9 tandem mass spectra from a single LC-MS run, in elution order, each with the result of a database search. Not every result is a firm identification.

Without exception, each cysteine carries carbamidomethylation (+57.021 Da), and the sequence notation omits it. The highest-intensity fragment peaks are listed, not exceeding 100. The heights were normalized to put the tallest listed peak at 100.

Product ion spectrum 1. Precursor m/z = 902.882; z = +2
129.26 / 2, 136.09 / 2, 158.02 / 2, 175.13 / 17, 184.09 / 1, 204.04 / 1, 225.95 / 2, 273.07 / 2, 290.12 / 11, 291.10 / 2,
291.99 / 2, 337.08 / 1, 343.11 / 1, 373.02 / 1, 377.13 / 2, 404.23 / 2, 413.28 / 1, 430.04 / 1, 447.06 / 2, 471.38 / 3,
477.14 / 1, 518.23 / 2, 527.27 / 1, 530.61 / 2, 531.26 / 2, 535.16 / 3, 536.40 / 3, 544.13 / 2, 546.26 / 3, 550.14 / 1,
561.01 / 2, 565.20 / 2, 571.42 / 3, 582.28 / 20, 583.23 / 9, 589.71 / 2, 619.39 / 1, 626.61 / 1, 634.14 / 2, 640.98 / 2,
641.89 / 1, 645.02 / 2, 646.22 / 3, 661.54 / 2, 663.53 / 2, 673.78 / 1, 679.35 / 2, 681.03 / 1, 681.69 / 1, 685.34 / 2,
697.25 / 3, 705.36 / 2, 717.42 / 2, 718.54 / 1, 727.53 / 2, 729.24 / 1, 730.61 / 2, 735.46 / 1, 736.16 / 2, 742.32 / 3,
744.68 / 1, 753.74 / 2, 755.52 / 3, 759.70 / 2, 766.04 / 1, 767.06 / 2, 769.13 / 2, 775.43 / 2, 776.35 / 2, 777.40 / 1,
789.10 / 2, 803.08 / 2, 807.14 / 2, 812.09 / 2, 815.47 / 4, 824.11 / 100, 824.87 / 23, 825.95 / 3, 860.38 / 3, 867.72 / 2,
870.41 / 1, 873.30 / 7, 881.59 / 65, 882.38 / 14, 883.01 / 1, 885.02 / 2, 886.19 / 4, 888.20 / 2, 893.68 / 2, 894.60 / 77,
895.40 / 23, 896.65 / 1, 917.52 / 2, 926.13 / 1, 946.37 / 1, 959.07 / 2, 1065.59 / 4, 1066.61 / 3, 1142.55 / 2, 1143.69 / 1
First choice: [Carbamyl]-DYGRQPQGYDYEDR
P(correct): 90%
Other contenders: none in contention
Elemental formula: C76H105N23O29
Precursor neutral mass: 1803.749 Da
Peak labels:
175.13,y1
290.12,y2
582.28,y4
697.25,y5
860.38,y6
1142.55,y9
824.11,y13++
535.16,b4
646.22,b5-NH3
136.09,Imm-Y
583.23,y4 iso1
1143.69,y9 iso1

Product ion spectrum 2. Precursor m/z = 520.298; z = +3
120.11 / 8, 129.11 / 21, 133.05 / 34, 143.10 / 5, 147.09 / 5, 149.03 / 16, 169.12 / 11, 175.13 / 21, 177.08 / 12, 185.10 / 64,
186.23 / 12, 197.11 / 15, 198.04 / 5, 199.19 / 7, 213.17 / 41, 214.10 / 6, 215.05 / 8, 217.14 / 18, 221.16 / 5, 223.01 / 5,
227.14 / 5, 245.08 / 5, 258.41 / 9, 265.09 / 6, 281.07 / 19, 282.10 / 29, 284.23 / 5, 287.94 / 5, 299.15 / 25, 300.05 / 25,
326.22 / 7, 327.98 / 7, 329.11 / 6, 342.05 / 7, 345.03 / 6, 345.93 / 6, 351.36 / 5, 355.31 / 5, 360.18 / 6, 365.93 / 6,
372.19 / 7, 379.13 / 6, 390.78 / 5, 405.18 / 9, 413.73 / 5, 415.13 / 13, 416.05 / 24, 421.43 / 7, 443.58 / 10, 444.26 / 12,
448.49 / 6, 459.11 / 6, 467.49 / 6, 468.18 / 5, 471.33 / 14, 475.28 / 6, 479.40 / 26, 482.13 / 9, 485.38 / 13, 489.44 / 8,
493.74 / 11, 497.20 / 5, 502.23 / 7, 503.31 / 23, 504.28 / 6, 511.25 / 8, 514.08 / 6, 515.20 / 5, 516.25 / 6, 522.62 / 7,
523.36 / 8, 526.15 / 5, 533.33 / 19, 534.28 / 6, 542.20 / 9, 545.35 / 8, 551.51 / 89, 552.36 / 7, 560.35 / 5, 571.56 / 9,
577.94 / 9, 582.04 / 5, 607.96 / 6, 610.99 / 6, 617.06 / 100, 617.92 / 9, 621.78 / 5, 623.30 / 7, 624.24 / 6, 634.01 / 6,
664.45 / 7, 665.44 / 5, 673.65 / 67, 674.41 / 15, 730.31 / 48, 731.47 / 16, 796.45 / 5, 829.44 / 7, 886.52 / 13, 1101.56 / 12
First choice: VLIMGSAGVGKEVAAR as its M+1 isotope
P(correct): 99%
Other contenders: none in contention
Elemental formula: C67H120N20O20S
Precursor neutral mass: 1557.872 Da (M+1 peak)
Peak labels:
175.13,y1
545.35,y5
829.44,y8
886.52,y9
444.26,y9++
479.40,y10++
1101.56,y12
551.51,y12++
617.06,y13++
213.17,b2
326.22,b3
299.15,y3-H2O
185.10,a2
415.13,y8++ or b9++
673.65,y14++ or y6
730.31,y7 or y15++

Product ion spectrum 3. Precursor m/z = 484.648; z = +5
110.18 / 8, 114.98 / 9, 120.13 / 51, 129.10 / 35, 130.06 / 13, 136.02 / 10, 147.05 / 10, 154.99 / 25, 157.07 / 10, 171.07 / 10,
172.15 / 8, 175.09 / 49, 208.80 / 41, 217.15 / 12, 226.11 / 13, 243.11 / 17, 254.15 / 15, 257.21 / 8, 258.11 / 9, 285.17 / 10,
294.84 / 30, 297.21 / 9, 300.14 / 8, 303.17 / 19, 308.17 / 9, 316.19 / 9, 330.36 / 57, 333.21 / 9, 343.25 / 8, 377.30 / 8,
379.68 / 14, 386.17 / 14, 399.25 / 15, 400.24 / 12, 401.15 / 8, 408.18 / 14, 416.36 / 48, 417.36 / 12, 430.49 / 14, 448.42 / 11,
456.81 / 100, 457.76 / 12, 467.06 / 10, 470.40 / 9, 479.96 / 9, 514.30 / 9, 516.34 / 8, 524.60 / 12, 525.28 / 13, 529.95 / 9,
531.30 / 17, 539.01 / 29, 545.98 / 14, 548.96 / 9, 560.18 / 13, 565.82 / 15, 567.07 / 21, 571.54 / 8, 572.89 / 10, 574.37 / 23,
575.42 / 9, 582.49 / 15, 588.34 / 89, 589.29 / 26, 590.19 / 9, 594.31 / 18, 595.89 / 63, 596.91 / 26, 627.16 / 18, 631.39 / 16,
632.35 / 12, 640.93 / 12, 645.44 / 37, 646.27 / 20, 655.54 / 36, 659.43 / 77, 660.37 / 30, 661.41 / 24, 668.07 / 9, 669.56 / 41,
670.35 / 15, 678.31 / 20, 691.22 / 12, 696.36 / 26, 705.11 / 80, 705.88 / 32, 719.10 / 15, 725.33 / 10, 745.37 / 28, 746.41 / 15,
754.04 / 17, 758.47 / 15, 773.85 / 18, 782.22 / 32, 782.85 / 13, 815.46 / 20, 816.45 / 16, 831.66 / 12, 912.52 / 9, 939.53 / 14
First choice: VGYRWNN[Deamidated]FHNFAPGVAGDLKR
P(correct): 30%
Other contenders: VGYRWN[Deamidated]NFHNFAPGVAGDLKR, probability 30%; VGYRWNNFHN[Deamidated]FAPGVAGDLKR, probability 20%; VGYR[Deamidated]WNNFHNFAPGVAGDLKR, probability 10%
Precursor neutral mass: 2418.204 Da
Peak labels (first sequence):
175.09,y1
303.17,y2
416.36,y3
208.80,y3++
531.30,y4
588.34,y5
294.84,y5++
659.43,y6
330.36,y6++
758.47,y7
815.46,y8
912.52,y9
456.81,y9++
565.82,y11++
157.07,b2
645.44,b10++
719.10,b11++
831.66,b14++
129.10,a2
110.18,Imm-H
120.13,Imm-F
136.02,Imm-Y
417.36,y3 iso1
589.29,y5 iso1
660.37,y6 iso1

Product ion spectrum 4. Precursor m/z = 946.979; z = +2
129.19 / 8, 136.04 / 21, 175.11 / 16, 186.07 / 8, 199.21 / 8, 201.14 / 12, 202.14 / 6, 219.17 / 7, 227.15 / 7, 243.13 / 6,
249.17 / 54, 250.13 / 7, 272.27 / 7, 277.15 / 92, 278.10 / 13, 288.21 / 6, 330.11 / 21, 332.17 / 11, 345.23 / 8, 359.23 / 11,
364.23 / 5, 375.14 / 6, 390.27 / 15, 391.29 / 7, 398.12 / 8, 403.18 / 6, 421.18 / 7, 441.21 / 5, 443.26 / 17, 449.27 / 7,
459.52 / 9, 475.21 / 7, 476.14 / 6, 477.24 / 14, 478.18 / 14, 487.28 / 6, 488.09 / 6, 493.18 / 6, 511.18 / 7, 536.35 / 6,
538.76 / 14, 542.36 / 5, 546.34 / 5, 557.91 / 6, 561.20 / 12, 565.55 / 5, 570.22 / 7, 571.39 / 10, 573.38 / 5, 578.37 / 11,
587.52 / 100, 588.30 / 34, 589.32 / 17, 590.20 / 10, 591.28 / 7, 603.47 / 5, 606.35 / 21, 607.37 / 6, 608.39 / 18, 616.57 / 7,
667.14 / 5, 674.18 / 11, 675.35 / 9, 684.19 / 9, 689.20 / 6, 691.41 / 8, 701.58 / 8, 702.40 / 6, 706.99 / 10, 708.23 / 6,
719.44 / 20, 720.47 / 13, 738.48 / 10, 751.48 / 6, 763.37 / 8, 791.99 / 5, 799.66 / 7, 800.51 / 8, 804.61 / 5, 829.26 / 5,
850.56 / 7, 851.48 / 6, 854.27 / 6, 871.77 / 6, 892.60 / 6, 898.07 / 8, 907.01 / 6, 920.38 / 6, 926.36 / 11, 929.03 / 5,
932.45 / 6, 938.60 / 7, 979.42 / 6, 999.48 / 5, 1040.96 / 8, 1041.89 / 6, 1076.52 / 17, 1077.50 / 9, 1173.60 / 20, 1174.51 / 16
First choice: YLISGGQPPESFEQALR as its M+1 isotope
P(correct): 98%
Other contenders: none in contention
Elemental formula: C85H130N22O27
Precursor neutral mass: 1891.943 Da (M+1 peak)
Peak labels:
175.11,y1
288.21,y2
359.23,y3
487.28,y4
763.37,y6
850.56,y7
979.42,y8
1076.52,y9
538.76,y9++
1173.60,y10
587.52,y10++
277.15,b2
390.27,b3
477.24,b4
719.44,b7
573.38,b6-H2O
249.17,a2
449.27,a4
691.41,a7
1077.50,y9 iso1
1174.51,y10 iso1

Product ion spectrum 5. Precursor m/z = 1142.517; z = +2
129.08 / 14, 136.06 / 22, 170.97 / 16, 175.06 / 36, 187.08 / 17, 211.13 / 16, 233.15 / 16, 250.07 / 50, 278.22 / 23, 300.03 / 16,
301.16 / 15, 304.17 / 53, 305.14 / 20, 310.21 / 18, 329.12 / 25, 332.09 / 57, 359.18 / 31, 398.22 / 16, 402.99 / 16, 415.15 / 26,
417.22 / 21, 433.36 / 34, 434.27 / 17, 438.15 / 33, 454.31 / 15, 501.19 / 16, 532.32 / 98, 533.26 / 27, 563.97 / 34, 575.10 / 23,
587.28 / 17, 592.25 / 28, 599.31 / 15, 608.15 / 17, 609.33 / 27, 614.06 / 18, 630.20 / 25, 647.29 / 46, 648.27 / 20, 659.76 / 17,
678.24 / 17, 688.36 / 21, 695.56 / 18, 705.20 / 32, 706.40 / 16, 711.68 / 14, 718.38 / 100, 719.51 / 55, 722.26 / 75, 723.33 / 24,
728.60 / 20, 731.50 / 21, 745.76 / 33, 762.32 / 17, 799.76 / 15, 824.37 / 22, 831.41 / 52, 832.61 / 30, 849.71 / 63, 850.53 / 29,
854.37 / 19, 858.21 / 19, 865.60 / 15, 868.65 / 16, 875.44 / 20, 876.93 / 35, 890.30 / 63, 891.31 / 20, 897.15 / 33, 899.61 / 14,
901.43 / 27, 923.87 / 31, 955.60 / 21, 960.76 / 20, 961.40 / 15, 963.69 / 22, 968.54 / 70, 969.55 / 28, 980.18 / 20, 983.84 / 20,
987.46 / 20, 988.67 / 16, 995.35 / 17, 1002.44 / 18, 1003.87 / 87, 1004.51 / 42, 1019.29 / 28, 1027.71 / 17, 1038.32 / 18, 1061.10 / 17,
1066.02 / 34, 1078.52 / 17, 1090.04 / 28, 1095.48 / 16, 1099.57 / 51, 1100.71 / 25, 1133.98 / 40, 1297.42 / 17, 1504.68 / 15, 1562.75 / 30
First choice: NYCGNIGLEYMHIADVEER as its M+1 isotope
P(correct): 98%
Other contenders: none in contention
Elemental formula: C97H147N27O33S2
Precursor neutral mass: 2283.019 Da (M+1 peak)
Peak labels:
175.06,y1
304.17,y2
433.36,y3
532.32,y4
647.29,y5
718.38,y6
831.41,y7
968.54,y8
1099.57,y9
1504.68,y12
923.87,y16++
1003.87,y17++
278.22,b2
438.15,b3
609.33,b5
722.26,b6
592.25,b5-NH3
705.20,b6-NH3
762.32,b7-NH3
875.44,b8-NH3
250.07,a2
1133.98,prec-NH3++
136.06,Imm-Y
533.26,y4 iso1
648.27,y5 iso1
719.51,y6 iso1
723.33,b6 iso1
832.61,y7 iso1
969.55,y8 iso1
1100.71,y9 iso1

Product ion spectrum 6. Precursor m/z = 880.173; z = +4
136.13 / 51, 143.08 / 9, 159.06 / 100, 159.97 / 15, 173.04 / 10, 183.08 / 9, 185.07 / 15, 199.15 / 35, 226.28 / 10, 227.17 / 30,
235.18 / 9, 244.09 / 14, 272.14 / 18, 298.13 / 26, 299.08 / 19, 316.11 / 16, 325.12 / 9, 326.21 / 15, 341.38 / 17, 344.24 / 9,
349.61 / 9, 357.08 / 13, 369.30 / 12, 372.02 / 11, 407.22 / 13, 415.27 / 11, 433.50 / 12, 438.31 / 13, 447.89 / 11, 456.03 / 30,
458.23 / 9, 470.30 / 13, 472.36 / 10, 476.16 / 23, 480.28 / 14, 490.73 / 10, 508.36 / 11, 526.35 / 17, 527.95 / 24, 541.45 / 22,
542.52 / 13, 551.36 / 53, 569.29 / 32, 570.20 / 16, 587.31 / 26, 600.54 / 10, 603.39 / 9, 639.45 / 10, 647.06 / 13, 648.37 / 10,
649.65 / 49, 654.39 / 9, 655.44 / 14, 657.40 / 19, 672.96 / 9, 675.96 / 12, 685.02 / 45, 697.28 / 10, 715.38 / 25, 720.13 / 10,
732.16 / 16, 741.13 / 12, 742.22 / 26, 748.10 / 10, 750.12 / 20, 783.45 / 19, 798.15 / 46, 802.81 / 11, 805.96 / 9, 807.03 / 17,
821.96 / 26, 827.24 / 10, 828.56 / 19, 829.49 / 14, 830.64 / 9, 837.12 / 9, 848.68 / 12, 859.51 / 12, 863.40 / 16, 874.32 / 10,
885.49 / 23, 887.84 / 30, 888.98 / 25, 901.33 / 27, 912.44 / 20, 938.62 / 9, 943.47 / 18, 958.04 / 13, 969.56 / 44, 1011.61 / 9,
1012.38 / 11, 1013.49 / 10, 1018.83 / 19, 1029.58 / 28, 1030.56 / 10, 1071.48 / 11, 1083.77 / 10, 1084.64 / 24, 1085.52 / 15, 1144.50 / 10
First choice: LIAATVPLSLDGAEEVYYQDAPEQDGATTEGRH as its M+1 isotope
P(correct): 98%
Other contenders: none in contention
Elemental formula: C152H234N40O56
Precursor neutral mass: 3516.663 Da (M+1 peak)
Peak labels:
943.47,y9
1071.48,y10
649.65,y12++
685.02,y13++
887.84,y16++
969.56,y17++
1018.83,y18++
227.17,b2
298.13,b3
470.30,b5
569.29,b6
551.36,b6-H2O
648.37,b7-H2O
199.15,a2
369.30,b4 or y3
136.13,Imm-Y
570.20,b6 iso1

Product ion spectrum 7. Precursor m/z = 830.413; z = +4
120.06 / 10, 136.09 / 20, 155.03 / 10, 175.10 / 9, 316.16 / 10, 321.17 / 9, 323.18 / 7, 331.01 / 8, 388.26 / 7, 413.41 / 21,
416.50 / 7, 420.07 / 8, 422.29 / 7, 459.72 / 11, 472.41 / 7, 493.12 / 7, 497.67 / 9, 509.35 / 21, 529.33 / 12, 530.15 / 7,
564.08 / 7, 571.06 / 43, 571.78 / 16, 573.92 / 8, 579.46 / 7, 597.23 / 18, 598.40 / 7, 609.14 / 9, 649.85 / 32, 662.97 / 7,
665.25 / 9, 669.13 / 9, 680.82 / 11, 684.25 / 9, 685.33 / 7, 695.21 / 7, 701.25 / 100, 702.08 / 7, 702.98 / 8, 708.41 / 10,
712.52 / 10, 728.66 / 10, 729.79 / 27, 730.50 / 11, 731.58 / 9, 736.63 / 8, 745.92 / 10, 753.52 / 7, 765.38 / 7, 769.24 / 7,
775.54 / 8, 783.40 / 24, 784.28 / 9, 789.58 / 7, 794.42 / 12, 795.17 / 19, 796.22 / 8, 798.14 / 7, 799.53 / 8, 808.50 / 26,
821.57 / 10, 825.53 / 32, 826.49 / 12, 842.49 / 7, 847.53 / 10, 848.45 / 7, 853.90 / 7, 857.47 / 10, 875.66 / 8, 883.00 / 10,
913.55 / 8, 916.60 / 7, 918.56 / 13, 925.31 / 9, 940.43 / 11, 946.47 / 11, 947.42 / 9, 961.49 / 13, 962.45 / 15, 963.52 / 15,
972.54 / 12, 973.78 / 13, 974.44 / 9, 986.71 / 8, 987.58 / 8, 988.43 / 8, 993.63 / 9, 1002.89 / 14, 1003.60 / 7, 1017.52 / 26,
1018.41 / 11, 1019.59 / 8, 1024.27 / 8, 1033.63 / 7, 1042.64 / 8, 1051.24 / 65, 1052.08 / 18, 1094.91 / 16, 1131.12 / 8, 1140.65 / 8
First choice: ANHVDFVYAISPGPSICFSDPADEQALLRK as its M+1 isotope
P(correct): 99%
Other contenders: none in contention
Elemental formula: C148H225N39O46S
Precursor neutral mass: 3317.623 Da (M+1 peak)
Peak labels:
416.50,y3
529.33,y4
728.66,y6
857.47,y7
972.54,y8
1140.65,y10
571.06,y10++
974.44,y17++
649.85,y17+++
1002.89,y18++
1051.24,y19++
701.25,y19+++
1094.91,y20++
323.18,b3
422.29,b4
684.25,b6
783.40,b7
946.47,b8
1017.52,b9
765.38,b7-H2O
509.35,b9++ or a5
120.06,Imm-F
136.09,Imm-Y
784.28,b7 iso1
1018.41,b9 iso1

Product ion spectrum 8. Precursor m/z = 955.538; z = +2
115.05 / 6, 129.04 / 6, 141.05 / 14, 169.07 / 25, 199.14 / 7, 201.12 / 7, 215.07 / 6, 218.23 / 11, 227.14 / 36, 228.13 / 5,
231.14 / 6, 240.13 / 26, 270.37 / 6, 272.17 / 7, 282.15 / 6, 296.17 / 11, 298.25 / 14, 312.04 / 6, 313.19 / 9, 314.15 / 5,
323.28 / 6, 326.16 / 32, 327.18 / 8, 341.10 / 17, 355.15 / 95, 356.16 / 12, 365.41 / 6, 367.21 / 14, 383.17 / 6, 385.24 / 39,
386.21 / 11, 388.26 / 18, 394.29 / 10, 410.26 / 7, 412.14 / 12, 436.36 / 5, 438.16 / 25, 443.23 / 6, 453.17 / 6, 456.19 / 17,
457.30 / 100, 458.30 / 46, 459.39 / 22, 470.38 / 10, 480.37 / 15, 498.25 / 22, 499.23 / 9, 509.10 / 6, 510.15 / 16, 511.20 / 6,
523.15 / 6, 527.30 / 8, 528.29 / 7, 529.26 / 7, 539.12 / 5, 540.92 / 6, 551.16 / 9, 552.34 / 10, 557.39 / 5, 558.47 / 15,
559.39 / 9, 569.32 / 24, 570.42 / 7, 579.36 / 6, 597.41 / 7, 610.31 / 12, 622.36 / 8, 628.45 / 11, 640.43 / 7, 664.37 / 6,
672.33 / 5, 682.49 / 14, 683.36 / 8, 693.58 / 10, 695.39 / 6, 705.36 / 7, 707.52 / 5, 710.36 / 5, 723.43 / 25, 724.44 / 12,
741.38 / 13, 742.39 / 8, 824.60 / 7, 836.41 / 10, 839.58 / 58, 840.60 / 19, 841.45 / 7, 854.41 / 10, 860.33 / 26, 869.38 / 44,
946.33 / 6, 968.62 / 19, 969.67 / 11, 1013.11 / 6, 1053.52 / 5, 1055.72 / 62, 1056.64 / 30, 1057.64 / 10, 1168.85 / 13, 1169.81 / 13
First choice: ATPAADTLLSEPAIVAGIAK as its M+1 isotope
P(correct): 99%
Other contenders: none in contention
Elemental formula: C85H145N21O28
Precursor neutral mass: 1909.061 Da (M+1 peak)
Peak labels:
218.23,y2
388.26,y4
558.47,y6
839.58,y9
968.62,y10
1055.72,y11
1168.85,y12
869.38,y18++
341.10,b4
412.14,b5
527.30,b6
628.45,b7
741.38,b8
854.41,b9
129.04,y1-H2O
201.12,y2-NH3
323.28,b4-H2O
394.29,b5-H2O
610.31,b7-H2O
723.43,b8-H2O
836.41,b9-H2O
313.19,a4 or y3-H2O
724.44,b8-H2O iso1
840.60,y9 iso1
969.67,y10 iso1
1056.64,y11 iso1

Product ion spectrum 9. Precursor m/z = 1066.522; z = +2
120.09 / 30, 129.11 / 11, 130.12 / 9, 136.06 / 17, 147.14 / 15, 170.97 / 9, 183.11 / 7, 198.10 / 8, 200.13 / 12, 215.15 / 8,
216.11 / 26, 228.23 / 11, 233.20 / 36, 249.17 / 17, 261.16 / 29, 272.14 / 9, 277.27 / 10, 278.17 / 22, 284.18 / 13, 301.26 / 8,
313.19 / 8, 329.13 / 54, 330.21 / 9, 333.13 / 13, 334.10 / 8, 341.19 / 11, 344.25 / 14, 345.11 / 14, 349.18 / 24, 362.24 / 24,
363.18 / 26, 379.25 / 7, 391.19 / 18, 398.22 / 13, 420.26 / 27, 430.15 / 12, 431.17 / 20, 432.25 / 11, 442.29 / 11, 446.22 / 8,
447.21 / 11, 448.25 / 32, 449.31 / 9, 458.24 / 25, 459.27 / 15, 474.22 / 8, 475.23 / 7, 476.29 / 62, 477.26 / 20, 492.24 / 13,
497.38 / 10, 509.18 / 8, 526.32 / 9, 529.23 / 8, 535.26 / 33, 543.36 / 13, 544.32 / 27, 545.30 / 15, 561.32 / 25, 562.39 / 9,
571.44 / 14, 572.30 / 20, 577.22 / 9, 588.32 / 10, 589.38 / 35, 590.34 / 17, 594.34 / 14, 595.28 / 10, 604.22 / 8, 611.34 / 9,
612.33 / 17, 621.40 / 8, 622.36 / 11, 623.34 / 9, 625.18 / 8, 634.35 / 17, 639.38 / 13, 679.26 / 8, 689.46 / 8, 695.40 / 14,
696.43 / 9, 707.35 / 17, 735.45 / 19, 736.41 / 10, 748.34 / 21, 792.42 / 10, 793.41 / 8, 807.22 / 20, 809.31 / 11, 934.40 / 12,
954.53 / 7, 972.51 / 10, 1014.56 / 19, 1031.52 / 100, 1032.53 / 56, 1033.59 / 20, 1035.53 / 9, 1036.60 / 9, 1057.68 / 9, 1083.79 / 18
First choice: IFTNLYGYQPWNVDAAMK as its M+1 isotope
P(correct): 99%
Other contenders: none in contention
Elemental formula: C100H143N23O27S
Precursor neutral mass: 2131.029 Da (M+1 peak)
Peak labels:
147.14,y1
278.17,y2
349.18,y3
420.26,y4
535.26,y5
634.35,y6
748.34,y7
934.40,y8
1031.52,y9
261.16,b2
362.24,b3
476.29,b4
589.38,b5
809.31,b7
972.51,b8
129.11,y1-H2O
344.25,b3-H2O
458.24,b4-H2O
572.30,b5-NH3
735.45,b6-NH3
792.42,b7-NH3
954.53,b8-H2O
233.20,a2
448.25,a4
561.32,a5
571.44,b5-H2O or y10-H2O++
120.09,Imm-F
136.06,Imm-Y
477.26,b4 iso1
590.34,b5 iso1
736.41,b6-NH3 iso1
1032.53,y9 iso1

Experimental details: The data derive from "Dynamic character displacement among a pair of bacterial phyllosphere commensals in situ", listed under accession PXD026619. Species listed for the study: Rhizobium sp. Leaf68 and Sphingomonas sp. Leaf257. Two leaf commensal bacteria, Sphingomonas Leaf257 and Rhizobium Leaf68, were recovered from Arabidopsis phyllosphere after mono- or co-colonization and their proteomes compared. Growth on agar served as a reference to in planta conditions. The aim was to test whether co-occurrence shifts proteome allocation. The sample was digested using trypsin. Tandem mass spectra were obtained on Orbitrap Fusion by means of HCD fragmentation. Fragment masses are of low resolution, good to about 0.5 m/z.